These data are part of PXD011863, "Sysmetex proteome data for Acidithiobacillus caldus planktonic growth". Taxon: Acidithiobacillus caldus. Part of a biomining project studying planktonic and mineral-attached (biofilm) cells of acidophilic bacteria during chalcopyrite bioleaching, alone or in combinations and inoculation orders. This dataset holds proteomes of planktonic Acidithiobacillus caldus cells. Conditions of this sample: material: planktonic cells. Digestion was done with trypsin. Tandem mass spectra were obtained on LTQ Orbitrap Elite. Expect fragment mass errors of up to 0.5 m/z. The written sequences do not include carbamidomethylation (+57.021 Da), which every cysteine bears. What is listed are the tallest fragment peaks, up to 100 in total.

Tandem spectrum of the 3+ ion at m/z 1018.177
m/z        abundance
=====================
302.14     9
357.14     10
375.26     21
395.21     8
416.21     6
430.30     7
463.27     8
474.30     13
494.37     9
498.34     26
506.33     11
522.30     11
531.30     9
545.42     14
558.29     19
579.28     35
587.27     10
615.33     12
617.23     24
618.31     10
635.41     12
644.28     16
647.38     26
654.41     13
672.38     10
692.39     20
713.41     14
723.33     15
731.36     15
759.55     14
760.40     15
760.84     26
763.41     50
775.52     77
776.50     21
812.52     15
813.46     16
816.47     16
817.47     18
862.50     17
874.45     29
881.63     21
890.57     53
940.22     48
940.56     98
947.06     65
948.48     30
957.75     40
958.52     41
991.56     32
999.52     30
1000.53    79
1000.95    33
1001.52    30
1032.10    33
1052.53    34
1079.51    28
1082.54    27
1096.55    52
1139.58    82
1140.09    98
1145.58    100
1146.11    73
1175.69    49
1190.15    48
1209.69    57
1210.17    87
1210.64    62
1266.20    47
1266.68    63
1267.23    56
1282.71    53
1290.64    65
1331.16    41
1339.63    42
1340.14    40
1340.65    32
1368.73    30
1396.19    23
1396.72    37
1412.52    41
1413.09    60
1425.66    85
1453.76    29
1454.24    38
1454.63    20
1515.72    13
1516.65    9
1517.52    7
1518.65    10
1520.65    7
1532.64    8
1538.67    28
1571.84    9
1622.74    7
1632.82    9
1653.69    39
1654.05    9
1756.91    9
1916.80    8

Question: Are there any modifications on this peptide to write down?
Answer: No, there is none to report.

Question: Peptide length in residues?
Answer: Its length is 27 residues.

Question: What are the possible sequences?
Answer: YAGTEIKVEGEELLVMREDDVMAVIDK
How sure: high, 99%

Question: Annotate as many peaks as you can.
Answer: 375.26 = y3, 474.30 = y4, 522.30 = b5, 545.42 = y5, 617.23 = b6-H2O, 618.31 = b6-H2O iso1, 635.41 = b6, 731.36 = y19+++, 760.84 = y13++, 763.41 = b7, 775.52 = y7, 776.50 = y7 iso1, 816.47 = b15++, 817.47 = y14++, 862.50 = b8, 874.45 = y15++, 890.57 = y8, 940.56 = y25+++, 991.56 = b9, 1139.58 = b20++, 1145.58 = y20++, 1209.69 = y21++, 1266.20 = y22++, 1290.64 = y11, 1339.63 = b24++, 1396.19 = b25++, 1453.76 = b26++, 1520.65 = y13, 1532.64 = b14

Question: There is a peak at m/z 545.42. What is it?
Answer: Ion y5 is the peak at m/z 545.42: the last 5 residues (AVIDK), charge 1+.